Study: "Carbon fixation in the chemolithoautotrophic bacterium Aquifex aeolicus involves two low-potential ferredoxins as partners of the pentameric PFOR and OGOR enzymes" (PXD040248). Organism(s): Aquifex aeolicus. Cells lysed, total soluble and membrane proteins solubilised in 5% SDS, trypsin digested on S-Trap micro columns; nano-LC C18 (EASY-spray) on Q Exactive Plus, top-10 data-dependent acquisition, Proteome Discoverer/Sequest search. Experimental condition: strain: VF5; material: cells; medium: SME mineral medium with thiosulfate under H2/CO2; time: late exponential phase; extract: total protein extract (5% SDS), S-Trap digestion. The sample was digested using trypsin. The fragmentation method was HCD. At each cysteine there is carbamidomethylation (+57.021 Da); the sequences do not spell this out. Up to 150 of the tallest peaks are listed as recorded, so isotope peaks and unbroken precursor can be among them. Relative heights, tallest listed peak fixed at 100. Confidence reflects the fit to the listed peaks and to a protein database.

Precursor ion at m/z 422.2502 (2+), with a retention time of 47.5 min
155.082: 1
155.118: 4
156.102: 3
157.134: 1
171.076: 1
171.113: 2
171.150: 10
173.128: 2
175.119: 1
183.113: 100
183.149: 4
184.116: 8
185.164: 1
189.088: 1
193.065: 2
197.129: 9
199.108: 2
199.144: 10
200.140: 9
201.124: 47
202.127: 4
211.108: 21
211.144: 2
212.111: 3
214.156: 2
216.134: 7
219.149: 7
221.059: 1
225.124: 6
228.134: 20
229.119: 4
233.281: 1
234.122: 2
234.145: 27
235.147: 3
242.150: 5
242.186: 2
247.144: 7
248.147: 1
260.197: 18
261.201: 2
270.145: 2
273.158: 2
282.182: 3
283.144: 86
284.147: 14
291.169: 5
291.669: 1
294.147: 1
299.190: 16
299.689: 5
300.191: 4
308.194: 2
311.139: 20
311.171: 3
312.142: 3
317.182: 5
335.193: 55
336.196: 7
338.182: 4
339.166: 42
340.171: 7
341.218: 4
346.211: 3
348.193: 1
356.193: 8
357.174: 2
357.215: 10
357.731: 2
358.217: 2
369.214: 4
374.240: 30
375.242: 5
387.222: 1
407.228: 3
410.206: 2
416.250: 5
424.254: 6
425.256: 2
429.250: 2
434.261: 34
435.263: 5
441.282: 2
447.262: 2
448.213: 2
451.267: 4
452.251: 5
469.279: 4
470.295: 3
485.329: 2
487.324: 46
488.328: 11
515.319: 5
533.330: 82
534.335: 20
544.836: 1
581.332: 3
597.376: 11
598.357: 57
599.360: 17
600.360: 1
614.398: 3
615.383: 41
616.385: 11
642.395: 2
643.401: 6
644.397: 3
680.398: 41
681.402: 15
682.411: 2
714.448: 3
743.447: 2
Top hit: EVQLNIK 0.99
Molecular formula: C37H66N10O12; Precursor mass error: -0.4 ppm; Explained intensity: 35%; Source protein: Small ribosomal subunit protein uS13 (rpsM, O66486); Measured neutral mass: 842.486 Da
Fragment ions: y5-NH3 at 598.357 | a2 at 201.124 | y4 at 487.324 | b3-H2O at 339.166 | y5 at 615.383 | y3 at 374.240 | b2-H2O at 211.108 | y2 at 260.197 | y5-NH3+i at 599.360 | y5+i at 616.385 | y4+i at 488.328 | y3-NH3 at 357.215 | int(QLN) at 356.193 | b3-H2O+i at 340.171 | y3+i at 375.242 | b4-H2O at 452.251 | a2+i at 202.127 | b2 at 229.119 | int(VQL) at 341.218 | int(QLNI) at 469.279 | b2-H2O+i at 212.111 | y4-NH3 at 470.295 | y6 at 714.448 | y3-NH3+i at 358.217 | y5^2 at 308.194 | y2+i at 261.201 | y2-H2O at 242.186 | b3 at 357.174 | y6^2 at 357.731 | y5-NH3+2i at 600.360
Another precursor seems to contribute: YFVVTSK/2 at m/z 422.23, with y2 at 234.145 | b2 at 311.139 | y3 at 335.193 | b3 at 410.206 | y4 at 434.261 | y5 at 533.330 | y6 at 680.398